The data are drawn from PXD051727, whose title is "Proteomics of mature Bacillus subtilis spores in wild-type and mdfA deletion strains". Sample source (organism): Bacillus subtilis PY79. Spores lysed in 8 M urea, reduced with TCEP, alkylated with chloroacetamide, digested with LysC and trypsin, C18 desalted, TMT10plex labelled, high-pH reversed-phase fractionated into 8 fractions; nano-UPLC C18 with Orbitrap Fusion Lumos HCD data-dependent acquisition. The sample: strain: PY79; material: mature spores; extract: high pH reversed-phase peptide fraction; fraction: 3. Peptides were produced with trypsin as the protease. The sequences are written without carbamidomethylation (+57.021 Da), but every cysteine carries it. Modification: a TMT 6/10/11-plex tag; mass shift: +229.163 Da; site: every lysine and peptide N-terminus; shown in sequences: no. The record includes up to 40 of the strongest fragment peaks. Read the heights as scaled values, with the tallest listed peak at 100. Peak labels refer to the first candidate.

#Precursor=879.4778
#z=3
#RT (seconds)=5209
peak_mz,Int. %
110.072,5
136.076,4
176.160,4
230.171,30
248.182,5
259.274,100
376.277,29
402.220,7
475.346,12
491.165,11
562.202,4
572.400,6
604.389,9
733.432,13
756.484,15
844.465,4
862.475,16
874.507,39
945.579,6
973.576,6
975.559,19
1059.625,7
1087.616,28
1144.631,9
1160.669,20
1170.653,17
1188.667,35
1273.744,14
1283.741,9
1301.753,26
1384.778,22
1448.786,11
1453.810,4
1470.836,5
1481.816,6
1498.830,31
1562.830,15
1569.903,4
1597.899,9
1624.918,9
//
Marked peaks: 376.277 -> y1, 475.346 -> y2, 604.389 -> y3, 733.432 -> y4, 862.475 -> y5, 975.559 -> y6, 402.220 -> b2, 874.507 -> b4, 973.576 -> b5, 1087.616 -> b6, 1188.667 -> b7, 1301.753 -> b8, 1448.786 -> b9, 1562.830 -> b10, 844.465 -> y5-H2O, 1170.653 -> b7-H2O, 1283.741 -> b8-H2O, 1498.830 -> b10-CH4SO, 1597.899 -> b11-CH4SO, 945.579 -> a5, 1059.625 -> a6, 1160.669 -> a7, 230.171 -> tag ion
Possible sequences:
* GDKDVNTLM[Oxidation]NVLEEEVK | very likely
Chemical formula: C105[13C]12H197N24[15N]3O38S
Calculated mass: 2635.4347 Da
Share of listed intensity explained: 64%
Backbone bonds with an ion: 14 of 16
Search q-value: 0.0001
Protein match: Tryptophan synthase beta chain (trpB, P07600)
Residues: 381-397
Species: Bacillus subtilis
Precursor neutral mass: 2635.412 Da
Residues the ladder does not order: G1-D2, K3-D4